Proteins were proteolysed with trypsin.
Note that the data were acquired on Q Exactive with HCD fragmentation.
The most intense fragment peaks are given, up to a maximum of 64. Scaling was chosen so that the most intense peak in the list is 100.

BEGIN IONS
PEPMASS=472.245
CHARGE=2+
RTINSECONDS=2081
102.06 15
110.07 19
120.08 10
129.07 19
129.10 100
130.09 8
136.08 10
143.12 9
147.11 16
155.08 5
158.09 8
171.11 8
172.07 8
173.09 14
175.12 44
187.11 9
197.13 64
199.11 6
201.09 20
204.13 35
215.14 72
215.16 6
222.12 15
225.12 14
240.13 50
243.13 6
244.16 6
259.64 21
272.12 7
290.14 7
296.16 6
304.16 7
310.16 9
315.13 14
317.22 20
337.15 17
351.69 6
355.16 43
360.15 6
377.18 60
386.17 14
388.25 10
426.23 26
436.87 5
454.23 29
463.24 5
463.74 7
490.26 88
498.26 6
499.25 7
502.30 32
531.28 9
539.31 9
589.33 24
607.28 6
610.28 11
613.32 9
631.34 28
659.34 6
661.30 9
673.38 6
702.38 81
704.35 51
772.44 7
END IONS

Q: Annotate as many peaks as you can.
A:
mz,ion
175.12,y1 +R
290.14,y2 +D
377.18,y3 +S
490.26,y4 +L
589.33,y5 +V
704.35,y6 +D
240.13,b2 +(-17.03)-QK
355.16,b3 +D
454.23,b4 +V
158.09,y1-NH3
360.15,y3-NH3
222.12,b2-H2O
337.15,b3-H2O
426.23,a4
463.24,p-H2O 2+
463.74,p-NH3 2+

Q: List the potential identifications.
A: {"(-17.03)-QKDVLSDR": 0.99}

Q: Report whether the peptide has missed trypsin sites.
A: 1, located after K2.

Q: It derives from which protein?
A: Unconventional myosin-Va (MYO5A, Q9Y4I1), residues 716 to 723.

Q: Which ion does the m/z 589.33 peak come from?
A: Peak m/z 589.33 -> y5: the last 5 residues (VLSDR), charge 1+.